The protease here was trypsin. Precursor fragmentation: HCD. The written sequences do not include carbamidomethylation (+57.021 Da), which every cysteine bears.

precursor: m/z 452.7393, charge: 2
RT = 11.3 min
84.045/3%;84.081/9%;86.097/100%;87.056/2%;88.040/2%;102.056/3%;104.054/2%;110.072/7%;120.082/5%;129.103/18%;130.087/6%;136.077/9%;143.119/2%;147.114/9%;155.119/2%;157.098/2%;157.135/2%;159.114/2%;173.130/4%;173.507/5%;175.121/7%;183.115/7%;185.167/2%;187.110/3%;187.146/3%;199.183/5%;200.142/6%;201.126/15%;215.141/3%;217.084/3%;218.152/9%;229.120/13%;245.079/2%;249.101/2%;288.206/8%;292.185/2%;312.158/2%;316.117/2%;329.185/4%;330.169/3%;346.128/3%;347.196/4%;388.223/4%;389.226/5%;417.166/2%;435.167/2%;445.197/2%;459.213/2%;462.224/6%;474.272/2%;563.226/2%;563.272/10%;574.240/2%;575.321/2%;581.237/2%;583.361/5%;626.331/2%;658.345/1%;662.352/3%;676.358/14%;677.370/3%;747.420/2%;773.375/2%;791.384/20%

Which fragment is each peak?
* 147.114 = y1
* 218.152 = y2
* 347.196 = y3
* 462.224 = y4
* 563.272 = y5
* 676.358 = y6
* 791.384 = y7
* 229.120 = b2
* 129.103 = y1-H2O
* 130.087 = y1-NH3
* 200.142 = y2-H2O
* 329.185 = y3-H2O
* 330.169 = y3-NH3
* 445.197 = y4-NH3
* 658.345 = y6-H2O
* 773.375 = y7-H2O
* 201.126 = a2
* 187.146 = internal-LT-CO
* 215.141 = internal-LT
* 217.084 = internal-TD
* 245.079 = internal-DE
* 316.117 = internal-DEA
* 346.128 = internal-TDE
* 417.166 = internal-TDEA
* 459.213 = internal-LTDE
* 84.045 = E-H2O immonium
* 84.081 = K-NH3 immonium
* 86.097 = L/I immonium
* 88.040 = D immonium
* 102.056 = E immonium

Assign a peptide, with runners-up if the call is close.
IDLTDEAK - 99%

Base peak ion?
The signal at m/z 86.097 is annotated L/I immonium: the immonium ion of leucine or isoleucine.

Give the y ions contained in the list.
y1, y2, y3, y4, y5, y6 and y7.

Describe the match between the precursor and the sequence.
The deviation from the calculated m/z of 452.7347 is +10.1 ppm.

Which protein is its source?
Heat shock protein 78, mitochondrial (HSP78, P33416), residues 733 to 740.